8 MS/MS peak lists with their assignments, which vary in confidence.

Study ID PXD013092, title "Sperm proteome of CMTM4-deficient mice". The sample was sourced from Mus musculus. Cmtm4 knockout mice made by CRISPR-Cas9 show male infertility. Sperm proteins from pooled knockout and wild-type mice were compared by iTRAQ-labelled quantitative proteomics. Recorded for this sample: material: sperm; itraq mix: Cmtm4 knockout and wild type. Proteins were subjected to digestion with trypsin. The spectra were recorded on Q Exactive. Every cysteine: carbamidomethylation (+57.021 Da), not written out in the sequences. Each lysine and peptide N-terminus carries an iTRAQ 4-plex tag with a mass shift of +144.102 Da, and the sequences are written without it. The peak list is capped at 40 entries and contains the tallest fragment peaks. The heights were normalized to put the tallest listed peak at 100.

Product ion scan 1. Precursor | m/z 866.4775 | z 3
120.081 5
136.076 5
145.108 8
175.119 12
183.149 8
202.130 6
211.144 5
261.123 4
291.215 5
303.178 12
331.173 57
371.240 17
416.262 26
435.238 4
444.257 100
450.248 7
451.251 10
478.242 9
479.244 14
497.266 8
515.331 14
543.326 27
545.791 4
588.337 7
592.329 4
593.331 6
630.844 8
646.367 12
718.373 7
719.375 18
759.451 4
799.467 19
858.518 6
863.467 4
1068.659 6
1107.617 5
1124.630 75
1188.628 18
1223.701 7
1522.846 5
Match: unidentified

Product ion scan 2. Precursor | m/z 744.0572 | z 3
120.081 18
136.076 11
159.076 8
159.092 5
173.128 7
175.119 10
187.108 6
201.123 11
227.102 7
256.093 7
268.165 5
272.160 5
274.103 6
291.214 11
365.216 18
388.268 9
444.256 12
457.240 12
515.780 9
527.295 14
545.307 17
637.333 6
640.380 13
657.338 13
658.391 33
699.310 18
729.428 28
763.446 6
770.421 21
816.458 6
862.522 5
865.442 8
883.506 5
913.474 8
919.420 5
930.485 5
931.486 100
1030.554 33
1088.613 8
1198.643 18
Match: SISMTTFTEPEVLFLQSR
Probability: 60%
Alternative assignments: -
Explained peaks:
120.08 Imm-F
175.12 y_1
763.45 y_6
862.52 y_7
1088.61 y_9

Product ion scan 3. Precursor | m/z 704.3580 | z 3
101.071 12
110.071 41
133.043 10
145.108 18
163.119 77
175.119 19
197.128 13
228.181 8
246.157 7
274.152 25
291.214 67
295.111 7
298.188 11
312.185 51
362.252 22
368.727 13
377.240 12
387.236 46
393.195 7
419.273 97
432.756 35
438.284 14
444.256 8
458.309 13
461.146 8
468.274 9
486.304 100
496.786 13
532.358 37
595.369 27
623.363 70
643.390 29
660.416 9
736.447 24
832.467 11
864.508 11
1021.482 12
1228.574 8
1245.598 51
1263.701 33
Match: EVIRGDCSGPCSTTKR
Probability: 50%
Alternative assignments: -
Explained peaks:
133.04 Imm-C(cam)
145.11 cleaved tag
175.12 y_1
246.16 a_1
274.15 b_1
368.73 y_5 2+
458.31 a_3
486.30 b_3
736.45 y_5

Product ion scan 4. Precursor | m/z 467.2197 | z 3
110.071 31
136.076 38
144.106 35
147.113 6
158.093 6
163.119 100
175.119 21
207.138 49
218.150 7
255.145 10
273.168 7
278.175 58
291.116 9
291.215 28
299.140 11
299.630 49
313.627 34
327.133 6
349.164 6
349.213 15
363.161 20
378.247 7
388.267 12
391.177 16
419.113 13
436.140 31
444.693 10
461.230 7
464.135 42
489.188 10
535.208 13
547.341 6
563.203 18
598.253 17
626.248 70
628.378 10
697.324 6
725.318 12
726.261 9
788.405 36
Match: none found

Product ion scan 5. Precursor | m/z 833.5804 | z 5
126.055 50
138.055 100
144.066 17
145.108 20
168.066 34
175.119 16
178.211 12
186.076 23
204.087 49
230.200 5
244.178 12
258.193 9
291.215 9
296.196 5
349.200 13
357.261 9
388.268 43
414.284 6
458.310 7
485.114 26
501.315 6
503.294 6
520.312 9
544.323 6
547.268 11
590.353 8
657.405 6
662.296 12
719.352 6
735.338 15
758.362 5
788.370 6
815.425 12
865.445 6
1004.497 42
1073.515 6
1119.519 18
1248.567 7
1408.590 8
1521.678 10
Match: unidentified

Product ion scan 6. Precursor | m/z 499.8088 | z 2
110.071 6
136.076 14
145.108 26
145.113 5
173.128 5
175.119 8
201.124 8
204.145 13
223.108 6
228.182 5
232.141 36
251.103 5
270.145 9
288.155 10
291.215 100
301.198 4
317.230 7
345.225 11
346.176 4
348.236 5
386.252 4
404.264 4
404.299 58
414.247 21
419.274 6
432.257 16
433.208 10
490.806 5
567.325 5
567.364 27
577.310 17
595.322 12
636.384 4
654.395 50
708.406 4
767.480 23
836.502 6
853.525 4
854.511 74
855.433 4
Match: no peptide assigned

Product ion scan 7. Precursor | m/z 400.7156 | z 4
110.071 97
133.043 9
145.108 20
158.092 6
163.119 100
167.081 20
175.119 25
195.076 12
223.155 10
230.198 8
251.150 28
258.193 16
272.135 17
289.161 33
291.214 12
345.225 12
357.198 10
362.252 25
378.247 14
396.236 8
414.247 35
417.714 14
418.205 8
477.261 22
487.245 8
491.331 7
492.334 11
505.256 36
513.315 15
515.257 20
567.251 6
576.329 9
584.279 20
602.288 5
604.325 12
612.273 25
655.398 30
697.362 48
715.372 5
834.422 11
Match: unidentified

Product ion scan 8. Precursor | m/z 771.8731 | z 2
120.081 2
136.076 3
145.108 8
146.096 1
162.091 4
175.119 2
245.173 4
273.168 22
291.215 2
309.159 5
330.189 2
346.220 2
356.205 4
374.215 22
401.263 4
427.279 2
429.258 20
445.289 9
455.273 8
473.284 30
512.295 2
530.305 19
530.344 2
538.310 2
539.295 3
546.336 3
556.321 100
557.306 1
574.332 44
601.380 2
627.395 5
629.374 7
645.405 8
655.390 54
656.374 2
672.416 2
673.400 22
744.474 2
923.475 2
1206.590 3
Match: unknown